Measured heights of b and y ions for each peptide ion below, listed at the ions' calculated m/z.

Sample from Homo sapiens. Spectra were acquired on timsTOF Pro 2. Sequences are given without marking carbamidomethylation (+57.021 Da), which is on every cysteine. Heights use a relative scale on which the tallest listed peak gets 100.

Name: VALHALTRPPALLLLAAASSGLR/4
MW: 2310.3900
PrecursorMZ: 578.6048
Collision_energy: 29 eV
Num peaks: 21
345.224 69 y3
421.256 57 b4
432.257 18 y4
519.289 39 y5
536.330 73 y11^2
590.326 46 y6
620.880 100 b12^2
661.363 35 y7
677.422 48 b13^2
706.425 35 b7
732.400 77 y8
733.964 86 b14^2
790.506 52 b15^2
826.025 48 b16^2
845.484 35 y9
861.543 85 b17^2
862.526 29 b8
897.062 33 b18^2
946.078 29 y19^2
1127.668 6 b11
1466.921 29 b14

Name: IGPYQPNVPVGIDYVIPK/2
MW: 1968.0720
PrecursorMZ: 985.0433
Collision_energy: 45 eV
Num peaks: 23
244.166 11 y2
357.250 51 y3
431.229 23 b4
559.287 100 b5
619.381 45 y5
656.340 20 b6
734.408 31 y6
770.383 33 b7
847.492 23 y7
869.452 92 b8
904.514 28 y8
966.504 35 b9
1003.582 33 y9
1065.573 23 b10
1100.635 57 y10
1122.594 18 b11
1199.703 18 y11
1235.678 34 b12
1313.746 26 y12
1350.705 27 b13
1410.799 69 y13
1513.769 4 b14
1538.858 4 y14

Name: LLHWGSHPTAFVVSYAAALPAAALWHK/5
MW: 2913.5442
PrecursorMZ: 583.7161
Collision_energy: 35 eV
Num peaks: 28
284.172 13 y2
364.234 73 b3
398.727 2 y7^2
447.253 43 y8^2
464.743 34 b8^2
470.251 15 y3
503.795 36 y9^2
515.267 24 b9^2
539.314 17 y10^2
550.314 18 b4
550.785 90 b10^2
583.335 8 y4
607.335 31 b5
624.320 100 b11^2
654.372 10 y5
673.854 35 b12^2
694.367 17 b6
723.388 18 b13^2
725.409 26 y6
766.904 32 b14^2
796.446 59 y7
831.426 17 b7
893.499 33 y8
1011.533 8 b19^2
1029.526 12 b9
1077.620 12 y10
1100.564 22 b10
1247.632 13 b11

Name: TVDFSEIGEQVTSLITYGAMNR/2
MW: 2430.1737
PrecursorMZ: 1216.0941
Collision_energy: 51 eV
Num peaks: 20
420.202 96 y3
463.219 75 b4
491.239 37 y4
548.261 80 y5
550.251 68 b5
679.293 84 b6
711.324 60 y6
792.377 76 b7
812.372 40 y7
849.399 22 b8
925.456 61 y8
1038.540 68 y9
1106.500 100 b10
1125.572 83 y10
1205.568 89 b11
1226.620 58 y11
1306.616 58 b12
1325.688 46 y12
1619.816 51 b15
1639.811 10 y15

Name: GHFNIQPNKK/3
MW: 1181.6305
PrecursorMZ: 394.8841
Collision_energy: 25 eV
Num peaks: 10
195.088 74 b2
342.156 100 b3
389.251 44 y3
456.199 55 b4
486.303 56 y4
569.283 84 b5
614.362 63 y5
727.446 54 y6
794.394 5 b7
841.489 25 y7

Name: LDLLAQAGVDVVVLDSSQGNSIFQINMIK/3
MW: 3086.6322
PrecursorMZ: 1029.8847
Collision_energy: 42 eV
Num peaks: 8
391.237 85 y3
455.286 100 b4
505.280 77 y4
725.419 98 b7
881.509 47 b9
1006.575 25 y8
1095.604 95 b11
1392.730 42 y12

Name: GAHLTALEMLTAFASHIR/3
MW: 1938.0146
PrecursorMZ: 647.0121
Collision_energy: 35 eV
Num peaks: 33
266.125 15 b3
288.203 15 y2
365.703 24 y6^2
379.209 62 b4
397.214 30 b8^2
401.222 23 y7^2
425.262 23 y3
451.746 26 y8^2
480.257 15 b5
508.288 32 y9^2
512.294 31 y4
519.276 28 b10^2
551.294 25 b6
569.800 46 b11^2
573.808 48 y10^2
583.331 68 y5
605.318 35 b12^2
664.378 25 b7
714.371 15 b14^2
730.390 100 y13^2
730.399 50 y6
780.914 26 y14^2
793.420 72 b8
801.437 67 y7
837.456 17 y15^2
902.484 57 y8
924.461 25 b9
1015.568 31 y9
1037.545 19 b10
1138.593 17 b11
1146.609 2 y10
1275.651 13 y11
1356.698 8 b13

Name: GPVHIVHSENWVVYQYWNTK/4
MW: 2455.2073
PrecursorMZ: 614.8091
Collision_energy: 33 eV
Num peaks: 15
414.230 66 b8^2
504.293 43 b5
535.773 49 b10^2
548.283 25 y4
603.361 50 b6
628.812 100 b11^2
678.346 36 b12^2
711.346 46 y5
727.881 80 b13^2
809.412 47 b14^2
839.405 28 y6
1002.468 93 y7
1070.538 36 b10
1101.536 29 y8
1256.617 24 b11

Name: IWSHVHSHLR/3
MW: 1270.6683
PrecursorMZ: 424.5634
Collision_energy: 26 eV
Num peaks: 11
288.203 30 y2
425.262 68 y3
443.244 42 y7^2
486.760 44 y8^2
512.294 63 y4
579.799 100 y9^2
649.353 57 y5
748.421 35 y6
885.480 19 y7
972.512 18 y8
984.480 13 b8